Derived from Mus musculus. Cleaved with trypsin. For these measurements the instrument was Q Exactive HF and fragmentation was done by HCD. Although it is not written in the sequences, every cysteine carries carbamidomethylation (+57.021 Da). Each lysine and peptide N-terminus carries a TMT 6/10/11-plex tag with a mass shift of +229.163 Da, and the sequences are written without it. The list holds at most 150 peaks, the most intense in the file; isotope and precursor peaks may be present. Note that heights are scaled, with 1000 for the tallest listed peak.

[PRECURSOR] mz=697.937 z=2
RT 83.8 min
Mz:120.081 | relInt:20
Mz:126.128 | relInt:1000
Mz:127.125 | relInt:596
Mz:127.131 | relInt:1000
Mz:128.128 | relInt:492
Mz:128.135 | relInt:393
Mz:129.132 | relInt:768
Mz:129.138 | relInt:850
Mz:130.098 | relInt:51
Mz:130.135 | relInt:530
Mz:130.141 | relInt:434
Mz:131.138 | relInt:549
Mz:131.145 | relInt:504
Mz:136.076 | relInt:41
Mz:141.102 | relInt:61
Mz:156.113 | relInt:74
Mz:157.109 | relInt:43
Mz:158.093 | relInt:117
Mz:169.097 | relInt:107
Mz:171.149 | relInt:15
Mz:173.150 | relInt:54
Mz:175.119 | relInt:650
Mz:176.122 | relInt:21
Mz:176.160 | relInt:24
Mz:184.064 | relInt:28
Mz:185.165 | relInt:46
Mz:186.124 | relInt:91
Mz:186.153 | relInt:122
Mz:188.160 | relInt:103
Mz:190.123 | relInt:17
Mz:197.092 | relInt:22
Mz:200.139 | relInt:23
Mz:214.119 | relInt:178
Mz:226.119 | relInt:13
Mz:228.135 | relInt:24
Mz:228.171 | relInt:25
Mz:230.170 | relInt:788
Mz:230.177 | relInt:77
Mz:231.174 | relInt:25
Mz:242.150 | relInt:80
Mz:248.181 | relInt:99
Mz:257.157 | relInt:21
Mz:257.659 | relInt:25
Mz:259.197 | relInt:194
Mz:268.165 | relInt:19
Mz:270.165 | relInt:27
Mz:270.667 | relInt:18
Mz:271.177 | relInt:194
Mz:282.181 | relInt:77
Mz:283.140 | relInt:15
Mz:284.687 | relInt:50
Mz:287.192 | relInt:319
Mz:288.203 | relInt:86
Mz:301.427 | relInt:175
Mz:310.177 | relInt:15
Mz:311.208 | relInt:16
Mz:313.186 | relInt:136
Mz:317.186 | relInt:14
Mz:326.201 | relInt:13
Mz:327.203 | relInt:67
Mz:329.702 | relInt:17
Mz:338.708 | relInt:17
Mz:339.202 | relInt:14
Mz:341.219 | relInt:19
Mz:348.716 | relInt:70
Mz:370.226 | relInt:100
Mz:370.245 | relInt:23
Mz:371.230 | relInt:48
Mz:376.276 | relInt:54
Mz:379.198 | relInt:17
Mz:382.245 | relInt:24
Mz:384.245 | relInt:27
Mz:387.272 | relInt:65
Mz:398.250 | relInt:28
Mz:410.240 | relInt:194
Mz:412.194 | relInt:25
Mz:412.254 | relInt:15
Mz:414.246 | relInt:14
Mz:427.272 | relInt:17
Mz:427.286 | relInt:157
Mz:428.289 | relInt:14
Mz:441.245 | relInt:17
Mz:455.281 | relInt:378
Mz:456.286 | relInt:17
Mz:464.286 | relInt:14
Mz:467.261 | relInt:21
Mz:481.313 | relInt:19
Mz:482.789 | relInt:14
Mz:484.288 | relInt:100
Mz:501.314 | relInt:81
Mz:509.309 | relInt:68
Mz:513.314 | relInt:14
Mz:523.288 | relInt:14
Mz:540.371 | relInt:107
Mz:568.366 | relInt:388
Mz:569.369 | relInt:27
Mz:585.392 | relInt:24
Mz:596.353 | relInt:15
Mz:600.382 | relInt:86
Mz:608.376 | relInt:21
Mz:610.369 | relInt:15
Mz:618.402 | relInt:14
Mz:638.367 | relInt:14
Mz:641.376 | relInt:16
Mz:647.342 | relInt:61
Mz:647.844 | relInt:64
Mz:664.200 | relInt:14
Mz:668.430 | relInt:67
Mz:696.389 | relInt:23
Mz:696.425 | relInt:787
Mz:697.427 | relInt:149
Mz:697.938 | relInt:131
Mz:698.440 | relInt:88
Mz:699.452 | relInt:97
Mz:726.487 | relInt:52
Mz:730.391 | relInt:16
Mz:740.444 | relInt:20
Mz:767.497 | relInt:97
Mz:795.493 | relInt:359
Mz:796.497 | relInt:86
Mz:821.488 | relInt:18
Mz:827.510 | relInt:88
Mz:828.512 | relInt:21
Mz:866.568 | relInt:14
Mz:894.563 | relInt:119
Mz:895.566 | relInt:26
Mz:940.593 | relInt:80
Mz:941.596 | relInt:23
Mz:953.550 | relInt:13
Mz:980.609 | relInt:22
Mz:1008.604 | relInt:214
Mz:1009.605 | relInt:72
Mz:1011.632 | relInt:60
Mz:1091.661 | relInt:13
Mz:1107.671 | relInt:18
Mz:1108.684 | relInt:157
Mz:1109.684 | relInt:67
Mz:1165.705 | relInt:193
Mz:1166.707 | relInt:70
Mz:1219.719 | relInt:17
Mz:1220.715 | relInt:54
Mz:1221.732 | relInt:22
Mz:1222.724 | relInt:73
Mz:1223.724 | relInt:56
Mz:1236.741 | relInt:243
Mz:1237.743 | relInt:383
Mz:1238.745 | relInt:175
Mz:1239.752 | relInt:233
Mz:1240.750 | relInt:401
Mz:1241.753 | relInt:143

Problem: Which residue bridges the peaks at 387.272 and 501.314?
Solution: The gap is 114.042, which matches asparagine (N), residue mass 114.043.

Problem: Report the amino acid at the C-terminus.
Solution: Residue: arginine (R).

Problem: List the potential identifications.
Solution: GPALQVVNVLR (99%)

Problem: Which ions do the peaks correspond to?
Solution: reporter ion at 126.128, reporter ion at 127.125, reporter ion at 127.131, reporter ion at 128.128, reporter ion at 128.135, reporter ion at 129.132, reporter ion at 129.138, reporter ion at 130.135, reporter ion at 130.141, reporter ion at 131.138, reporter ion at 131.145, internal PA-CO at 141.102, y1-H2O at 157.109, y1-NH3 at 158.093, internal PA at 169.097, y1 at 175.119, y1 isotope at 176.122, internal VN-CO at 186.124, internal QV-CO at 200.139, internal VN at 214.119, internal QV at 228.135, tag ion at 230.170, tag ion isotope at 231.174, internal LQ at 242.150, a1 at 259.197, y2-NH3 at 271.177, internal PAL at 282.181, b1 at 287.192, y2 at 288.203, internal ALQ at 313.186, internal QVV at 327.203, internal LQV at 341.219, y3-NH3 at 370.245, b2 at 384.245, y3 at 387.272, internal PALQ at 410.240, internal ALQV at 412.254, a3 at 427.286, a3 isotope at 428.289, internal QVVN at 441.245, b3 at 455.281, b3 isotope at 456.286, y4-NH3 at 484.288, y4 at 501.314, internal PALQV at 509.309, a4 at 540.371, b4 at 568.366, b4 isotope at 569.369, y5 at 600.382, internal PALQVV at 608.376, prec++ at 697.938, prec++ isotope at 698.440, a6 at 767.497, b6 at 795.493, b6 isotope at 796.497, y7 at 827.510, y7 isotope at 828.512, a7 at 866.568, b7 at 894.563, b7 isotope at 895.566, y8 at 940.593, y8 isotope at 941.596, a8 at 980.609, b8 at 1008.604, b8 isotope at 1009.605, y9 at 1011.632, y10-NH3 at 1091.661, b9 at 1107.671, y10 at 1108.684, y10 isotope at 1109.684

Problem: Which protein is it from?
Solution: Paraneoplastic antigen Ma3 homolog (Pnma3, Q8JZW8), residues 211 to 221.

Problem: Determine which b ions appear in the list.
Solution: b1, b2, b3, b4, b6, b7, b8 and b9.

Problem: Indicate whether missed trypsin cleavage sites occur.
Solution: Missed cleavages: none.